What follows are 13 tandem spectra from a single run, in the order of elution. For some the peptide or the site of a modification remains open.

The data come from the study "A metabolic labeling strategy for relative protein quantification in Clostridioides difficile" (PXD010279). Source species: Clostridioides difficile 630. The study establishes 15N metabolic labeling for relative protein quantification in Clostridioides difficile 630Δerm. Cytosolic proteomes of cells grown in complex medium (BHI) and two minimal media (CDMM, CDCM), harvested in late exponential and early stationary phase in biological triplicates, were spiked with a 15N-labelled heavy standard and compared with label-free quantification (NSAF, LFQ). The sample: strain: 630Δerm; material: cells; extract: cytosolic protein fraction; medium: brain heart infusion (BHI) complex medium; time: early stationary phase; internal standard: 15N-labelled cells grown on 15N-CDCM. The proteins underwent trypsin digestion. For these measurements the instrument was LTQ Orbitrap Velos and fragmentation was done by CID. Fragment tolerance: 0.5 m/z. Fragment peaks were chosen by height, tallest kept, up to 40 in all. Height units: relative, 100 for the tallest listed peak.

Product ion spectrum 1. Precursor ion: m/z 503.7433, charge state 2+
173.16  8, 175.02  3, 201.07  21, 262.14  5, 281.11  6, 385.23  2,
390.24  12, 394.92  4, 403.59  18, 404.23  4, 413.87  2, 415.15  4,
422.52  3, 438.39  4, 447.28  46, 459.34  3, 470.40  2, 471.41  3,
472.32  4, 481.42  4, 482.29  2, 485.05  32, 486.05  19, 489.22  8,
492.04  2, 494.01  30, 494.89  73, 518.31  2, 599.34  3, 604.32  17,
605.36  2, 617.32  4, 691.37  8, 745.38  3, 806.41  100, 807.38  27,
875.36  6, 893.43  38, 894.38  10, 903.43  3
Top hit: ISN(deam)SDVQSR 99%
Matched intensity: 78%
Peak assignments:
806.41  y7
494.89  p-H2O++
447.28  y8++
893.43  y8
807.38  y7 isotope
201.07  b2
403.59  y7++
604.32  y5
390.24  y3
894.38  y8 isotope
173.16  a2
489.22  y4
691.37  y6
875.36  y8-H2O
262.14  y2
617.32  b6
472.32  y4-NH3
471.41  y4-H2O
745.38  b7
175.02  y1
599.34  b6-H2O
385.23  b4-H2O
518.31  b5
605.36  y5 isotope

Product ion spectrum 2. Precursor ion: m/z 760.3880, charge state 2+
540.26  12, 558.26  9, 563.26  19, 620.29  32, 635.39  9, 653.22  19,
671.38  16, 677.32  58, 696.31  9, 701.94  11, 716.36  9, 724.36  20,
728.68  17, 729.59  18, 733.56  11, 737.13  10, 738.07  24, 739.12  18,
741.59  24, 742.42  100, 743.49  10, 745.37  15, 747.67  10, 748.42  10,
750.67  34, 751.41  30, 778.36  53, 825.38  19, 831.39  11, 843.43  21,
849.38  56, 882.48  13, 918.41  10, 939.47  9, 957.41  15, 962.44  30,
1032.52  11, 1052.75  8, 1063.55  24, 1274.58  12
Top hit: EVDLTLATGGPGM(diox)VK 85%; alternatively another sequence or form 15%
Matched intensity: 67%
Peak assignments:
742.42  b7
677.32  y7
849.38  y9
778.36  y8
620.29  y6
962.44  y10
751.41  p-H2O++
1063.55  y11
843.43  b8
724.36  b7-H2O
825.38  b8-H2O
563.26  y5
671.38  b6
957.41  b10
882.48  b9-H2O
1274.58  b13
540.26  b5-H2O
831.39  y9-H2O
743.49  b7 isotope
939.47  b10-H2O
558.26  b5

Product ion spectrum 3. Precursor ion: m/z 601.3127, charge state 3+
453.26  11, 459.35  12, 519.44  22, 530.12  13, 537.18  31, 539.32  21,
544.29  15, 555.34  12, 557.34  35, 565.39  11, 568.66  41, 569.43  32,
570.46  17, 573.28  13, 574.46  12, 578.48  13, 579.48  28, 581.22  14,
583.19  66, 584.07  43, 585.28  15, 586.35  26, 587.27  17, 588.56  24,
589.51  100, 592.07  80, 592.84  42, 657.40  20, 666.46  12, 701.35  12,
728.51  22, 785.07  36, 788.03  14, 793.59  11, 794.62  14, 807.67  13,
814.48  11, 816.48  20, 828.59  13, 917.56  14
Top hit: EVLENNN(deam)ATDIQIISK 35%; alternatively EVLENN(deam)NATDIQIISK 30%; alternatively EVLEN(deam)NNATDIQIISK 25%
Positional isomers that this scan does not fully resolve.
Peak assignments under the best match:
785.07  b14++
588.56  y5
728.51  b13++
816.48  y7
917.56  y8
701.35  y6
666.46  y12++
459.35  y8++
814.48  b7
453.26  b4-H2O

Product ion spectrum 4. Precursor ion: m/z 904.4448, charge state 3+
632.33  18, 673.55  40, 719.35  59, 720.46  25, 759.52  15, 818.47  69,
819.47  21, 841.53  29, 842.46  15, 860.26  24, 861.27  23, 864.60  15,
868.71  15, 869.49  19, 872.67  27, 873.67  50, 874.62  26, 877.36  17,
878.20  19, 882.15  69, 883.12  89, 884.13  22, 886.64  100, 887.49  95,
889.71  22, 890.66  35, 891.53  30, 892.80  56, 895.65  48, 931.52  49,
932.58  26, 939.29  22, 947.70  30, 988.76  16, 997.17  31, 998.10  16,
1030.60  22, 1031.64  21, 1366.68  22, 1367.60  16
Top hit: NYSVEGLKNEDTPAM(diox)VLVSEQSIR 35%; alternatively another sequence or form 65%
Peak assignments:
882.15  b16-H2O++
818.47  y7
719.35  y6
931.52  y8
997.17  b18++
947.70  b17++
841.53  b15++
932.58  y8 isotope
720.46  y6 isotope
1030.60  y9
819.47  y7 isotope
632.33  y5

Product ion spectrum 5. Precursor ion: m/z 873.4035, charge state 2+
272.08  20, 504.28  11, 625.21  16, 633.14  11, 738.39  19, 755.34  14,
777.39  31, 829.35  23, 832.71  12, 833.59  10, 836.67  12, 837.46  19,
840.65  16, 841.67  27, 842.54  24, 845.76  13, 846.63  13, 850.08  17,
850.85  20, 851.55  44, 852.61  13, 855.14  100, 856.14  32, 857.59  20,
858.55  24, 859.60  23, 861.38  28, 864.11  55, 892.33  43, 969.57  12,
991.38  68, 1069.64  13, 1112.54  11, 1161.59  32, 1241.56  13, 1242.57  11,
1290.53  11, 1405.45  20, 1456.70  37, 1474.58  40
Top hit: QLVDEGIVDGW(diox)DDPR 85%; alternatively another sequence or form 15%
Matched intensity: 45%
Peak assignments:
991.38  y8
864.11  p-H2O++
892.33  y7
1474.58  b13
1456.70  b13-H2O
1161.59  y10
777.39  y6
272.08  y2
1405.45  y12
837.46  b8-NH3
738.39  b7-NH3
625.21  b6-NH3
755.34  b7
969.57  b9
1290.53  y11

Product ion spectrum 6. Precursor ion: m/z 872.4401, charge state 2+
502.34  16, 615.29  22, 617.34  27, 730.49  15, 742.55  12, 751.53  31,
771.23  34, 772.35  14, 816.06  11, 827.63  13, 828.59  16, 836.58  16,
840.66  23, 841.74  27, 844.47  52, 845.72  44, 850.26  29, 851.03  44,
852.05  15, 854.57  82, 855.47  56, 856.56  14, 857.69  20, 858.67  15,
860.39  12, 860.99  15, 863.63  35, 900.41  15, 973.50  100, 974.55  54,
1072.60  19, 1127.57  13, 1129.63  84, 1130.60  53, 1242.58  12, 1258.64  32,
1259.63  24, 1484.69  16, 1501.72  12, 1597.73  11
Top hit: IEN(deam)QEGVENLDEILK 80%; alternatively IENQ(deam)EGVENLDEILK 20%
Positional isomers that this scan does not fully resolve.
Peak assignments under the best match:
973.50  y8
1129.63  y10
974.55  y8 isotope
1130.60  y10 isotope
844.47  y7
863.63  p-H2O++
771.23  b7
1258.64  y11
751.53  y13++
617.34  y5
1259.63  y11 isotope
615.29  b5
1072.60  y9
502.34  y4
1484.69  b13
900.41  b8
730.49  y6
772.35  b7 isotope
1127.57  b10
742.55  y13-H2O++
1242.58  b11
1501.72  y13
816.06  y14++
1597.73  b14

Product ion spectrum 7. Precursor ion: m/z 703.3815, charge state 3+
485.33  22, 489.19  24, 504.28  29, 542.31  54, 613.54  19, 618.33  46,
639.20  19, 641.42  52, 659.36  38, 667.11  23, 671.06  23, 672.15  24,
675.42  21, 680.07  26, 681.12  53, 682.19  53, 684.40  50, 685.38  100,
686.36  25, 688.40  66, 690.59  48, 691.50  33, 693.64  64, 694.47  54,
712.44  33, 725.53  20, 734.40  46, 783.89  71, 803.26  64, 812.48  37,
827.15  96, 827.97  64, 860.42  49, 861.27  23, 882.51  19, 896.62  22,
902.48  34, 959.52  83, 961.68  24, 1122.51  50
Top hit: N(deam)GIKNQNDLIDGLAVGPLGAK 60%; alternatively NGIKN(deam)QNDLIDGLAVGPLGAK 5%; alternatively NGIKNQN(deam)DLIDGLAVGPLGAK 5%; alternatively another sequence or form 30%
Peak assignments under the best match:
783.89  b15++
542.31  y6
641.42  y7
734.40  b14++
812.48  b16++
712.44  y8
485.33  y5
725.53  b14-H2O++
639.20  b6-NH3
882.51  y10

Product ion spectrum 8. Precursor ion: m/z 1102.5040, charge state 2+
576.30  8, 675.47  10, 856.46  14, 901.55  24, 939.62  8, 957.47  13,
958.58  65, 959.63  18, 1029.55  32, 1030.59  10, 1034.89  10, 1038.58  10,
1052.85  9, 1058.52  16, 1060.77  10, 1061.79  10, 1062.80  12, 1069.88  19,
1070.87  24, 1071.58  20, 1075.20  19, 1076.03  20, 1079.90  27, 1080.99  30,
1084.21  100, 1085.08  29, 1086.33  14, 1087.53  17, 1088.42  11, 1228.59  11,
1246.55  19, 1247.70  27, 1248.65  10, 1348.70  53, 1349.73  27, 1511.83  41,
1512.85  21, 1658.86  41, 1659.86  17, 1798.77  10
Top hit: ESDDVFYTW(diox)AGPEVAVASTK 90%
Matched intensity: 53%
Peak assignments:
958.58  y10
1348.70  y13
1658.86  y15
1511.83  y14
1029.55  y11
1247.70  y12
1349.73  y13 isotope
901.55  y9
1512.85  y14 isotope
1246.55  b10
959.63  y10 isotope
1659.86  y15 isotope
856.46  b7
957.47  b8
1228.59  b10-H2O
1798.77  b16
1248.65  y12 isotope
1030.59  y11 isotope
675.47  y7
576.30  y6

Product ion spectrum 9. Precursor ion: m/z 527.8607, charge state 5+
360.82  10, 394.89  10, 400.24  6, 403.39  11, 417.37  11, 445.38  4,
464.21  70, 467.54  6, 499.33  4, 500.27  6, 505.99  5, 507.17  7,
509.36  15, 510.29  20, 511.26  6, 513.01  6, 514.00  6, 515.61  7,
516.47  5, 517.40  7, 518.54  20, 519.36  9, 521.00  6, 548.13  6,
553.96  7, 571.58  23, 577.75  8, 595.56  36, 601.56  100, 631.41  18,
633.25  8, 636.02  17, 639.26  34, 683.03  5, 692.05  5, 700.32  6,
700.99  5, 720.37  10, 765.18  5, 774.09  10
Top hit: KEGYNQIAAIFEETANNEKEHAK picked at isotope +1 40%; alternatively another sequence or form 60%
Peak assignments:
601.56  y16+++
639.26  y17+++
636.02  y11++
417.37  b7++
360.82  b6++
774.09  y13++
720.37  b6
577.75  y15+++
700.32  y12++
683.03  b12++

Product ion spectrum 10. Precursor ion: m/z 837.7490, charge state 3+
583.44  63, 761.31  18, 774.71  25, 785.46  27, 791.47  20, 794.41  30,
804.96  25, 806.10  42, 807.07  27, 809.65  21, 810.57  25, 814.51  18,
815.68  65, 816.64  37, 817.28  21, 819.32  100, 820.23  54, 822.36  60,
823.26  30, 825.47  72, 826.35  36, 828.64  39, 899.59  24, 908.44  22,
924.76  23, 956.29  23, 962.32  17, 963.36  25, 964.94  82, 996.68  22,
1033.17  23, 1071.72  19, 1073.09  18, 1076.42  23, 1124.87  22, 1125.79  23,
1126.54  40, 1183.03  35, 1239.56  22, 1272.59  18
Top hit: GSGSASN(deam)GNTEYISNM(ox)DLIPIILK 75%; alternatively GSGSASNGN(deam)TEYISNM(ox)DLIPIILK 10%; alternatively another sequence or form 15%
Positional isomers that this scan does not fully resolve.
Peak assignments under the best match:
964.94  b19++
583.44  y5
1126.54  b12 or b22++
1183.03  b23++
794.41  b16++
785.46  b16-H2O++
963.36  b11
899.59  b18-H2O++
1076.42  y19++
924.76  y8
1033.17  y18++
908.44  b18++
1239.56  b13
809.65  y7
817.28  b10-NH3
1071.72  y9
1272.59  y11

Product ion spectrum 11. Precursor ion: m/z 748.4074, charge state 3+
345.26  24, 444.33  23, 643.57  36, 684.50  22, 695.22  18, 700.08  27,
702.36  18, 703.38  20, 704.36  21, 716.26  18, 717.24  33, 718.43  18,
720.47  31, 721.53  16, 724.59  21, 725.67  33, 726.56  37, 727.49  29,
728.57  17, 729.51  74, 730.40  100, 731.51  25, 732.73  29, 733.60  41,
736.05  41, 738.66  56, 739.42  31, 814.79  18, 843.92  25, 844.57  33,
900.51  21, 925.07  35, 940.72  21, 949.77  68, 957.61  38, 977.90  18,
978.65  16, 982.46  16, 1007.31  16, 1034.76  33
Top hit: GLAEDVKSGDSILIDDGLVGLR picked at isotope +1 90%
Matched intensity: 31%
Peak assignments:
729.51  y7
949.77  b19++
957.61  y9
643.57  b13++
1034.76  b21++
844.57  y8
700.08  b14++
345.26  y3
444.33  y4
684.50  y13-H2O++

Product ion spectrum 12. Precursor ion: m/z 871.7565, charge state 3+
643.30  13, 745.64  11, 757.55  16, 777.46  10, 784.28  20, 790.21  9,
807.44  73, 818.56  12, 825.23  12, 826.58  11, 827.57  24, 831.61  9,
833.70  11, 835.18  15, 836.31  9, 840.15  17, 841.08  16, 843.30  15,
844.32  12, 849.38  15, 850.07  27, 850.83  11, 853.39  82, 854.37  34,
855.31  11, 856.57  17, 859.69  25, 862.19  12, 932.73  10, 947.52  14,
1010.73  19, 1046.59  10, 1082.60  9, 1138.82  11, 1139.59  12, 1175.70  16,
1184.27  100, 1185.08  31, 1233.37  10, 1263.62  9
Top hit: FDDTNPLKEDVEYVESIKEDVK picked at isotope +1 45%; alternatively FDDTN(deam)PLKEDVEYVESIKEDVK 45%
A deamidated peptide is hard to tell from a heavier isotope of the unmodified one.
Peak assignments under the best match:
1184.27  b20++
1010.73  y17++
1175.70  y20++ or b10
947.52  y8
818.56  y7
833.70  b14++
932.73  b16-H2O++
1233.37  y21++
1046.59  y9

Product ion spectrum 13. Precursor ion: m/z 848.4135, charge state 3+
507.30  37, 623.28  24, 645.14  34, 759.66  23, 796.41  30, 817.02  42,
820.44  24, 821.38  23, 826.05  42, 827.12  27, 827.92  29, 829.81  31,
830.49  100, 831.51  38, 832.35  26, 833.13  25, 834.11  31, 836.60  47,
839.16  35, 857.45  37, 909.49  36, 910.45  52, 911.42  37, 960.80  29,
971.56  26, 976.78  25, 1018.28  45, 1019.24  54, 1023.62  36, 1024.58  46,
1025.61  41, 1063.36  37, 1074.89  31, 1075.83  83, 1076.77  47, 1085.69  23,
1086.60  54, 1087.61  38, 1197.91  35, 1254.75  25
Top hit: DKATDNKKPEQTPEEEKPTDNK picked at isotope +1 30%; alternatively another sequence or form 70%
Peak assignments:
645.14  b6